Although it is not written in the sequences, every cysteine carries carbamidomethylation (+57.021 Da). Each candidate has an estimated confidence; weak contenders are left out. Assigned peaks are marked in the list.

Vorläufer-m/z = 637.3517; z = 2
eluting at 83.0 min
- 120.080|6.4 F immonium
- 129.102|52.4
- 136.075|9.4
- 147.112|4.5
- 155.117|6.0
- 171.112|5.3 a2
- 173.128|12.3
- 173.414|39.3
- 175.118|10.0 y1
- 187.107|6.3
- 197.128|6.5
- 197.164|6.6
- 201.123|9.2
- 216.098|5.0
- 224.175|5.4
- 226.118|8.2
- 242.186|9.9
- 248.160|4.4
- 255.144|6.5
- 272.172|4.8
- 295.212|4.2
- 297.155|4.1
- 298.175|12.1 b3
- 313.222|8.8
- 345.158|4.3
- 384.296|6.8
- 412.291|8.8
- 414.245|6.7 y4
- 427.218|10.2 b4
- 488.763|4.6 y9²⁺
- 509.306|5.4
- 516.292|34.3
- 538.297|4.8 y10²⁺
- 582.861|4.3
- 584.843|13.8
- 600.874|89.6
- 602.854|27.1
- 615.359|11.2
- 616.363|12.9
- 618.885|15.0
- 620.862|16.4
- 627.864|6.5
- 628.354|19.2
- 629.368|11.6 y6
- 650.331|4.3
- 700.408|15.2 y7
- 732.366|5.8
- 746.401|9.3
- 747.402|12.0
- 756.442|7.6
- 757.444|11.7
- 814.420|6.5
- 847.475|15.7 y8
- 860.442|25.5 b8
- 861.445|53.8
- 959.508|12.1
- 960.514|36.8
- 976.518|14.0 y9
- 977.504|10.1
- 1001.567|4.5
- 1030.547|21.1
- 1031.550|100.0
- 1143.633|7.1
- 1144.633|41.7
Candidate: [Formyl]-GIVEFASKPAAR - 55%
Observed mass: 1272.689 Da

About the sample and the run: Derived from Homo sapiens. Proteins were digested with trypsin. Instrument: Orbitrap Fusion, HCD.